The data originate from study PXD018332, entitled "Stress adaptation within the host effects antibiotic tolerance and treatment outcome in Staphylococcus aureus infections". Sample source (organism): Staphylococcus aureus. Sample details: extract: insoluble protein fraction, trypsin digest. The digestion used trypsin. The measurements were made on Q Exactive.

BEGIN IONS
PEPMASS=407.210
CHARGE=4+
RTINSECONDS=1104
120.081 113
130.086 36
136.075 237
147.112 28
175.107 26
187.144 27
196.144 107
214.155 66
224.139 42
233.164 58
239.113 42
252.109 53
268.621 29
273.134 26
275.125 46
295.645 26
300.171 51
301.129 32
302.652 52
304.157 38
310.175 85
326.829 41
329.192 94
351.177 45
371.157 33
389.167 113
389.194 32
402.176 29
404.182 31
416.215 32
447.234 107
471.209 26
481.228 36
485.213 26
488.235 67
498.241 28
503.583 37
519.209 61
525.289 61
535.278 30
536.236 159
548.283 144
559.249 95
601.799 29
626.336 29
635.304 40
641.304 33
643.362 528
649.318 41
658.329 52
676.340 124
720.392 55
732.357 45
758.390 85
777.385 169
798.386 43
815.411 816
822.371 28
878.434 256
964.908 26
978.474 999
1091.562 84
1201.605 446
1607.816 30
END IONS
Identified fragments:
147.11: y1 +K
310.18: y2 +Y
447.23: y3 +H
548.28: y4 +T
676.34: y5 +Q
777.39: y6 +T
389.19: y6²⁺
878.43: y7 +T
351.18: b3 +VNH
488.24: b4 +H
635.30: b5 +F
130.09: y1-NH3
658.33: y5-H2O
471.21: b4-NH3
416.22: b7-H2O²⁺
389.17: internal NHH
402.18: internal THY
535.28: internal HHFI
536.24: internal NHHF
120.08: immonium F
136.08: immonium Y
Match: VNHHFITTQTHYK - 99%
Molecular formula: C74H108N22O20
Theoretical neutral mass: 1624.8110 Da
Share of listed intensity explained: 30%
Bond coverage: 10 of 12
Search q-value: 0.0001
Precursor neutral mass: 1624.811 Da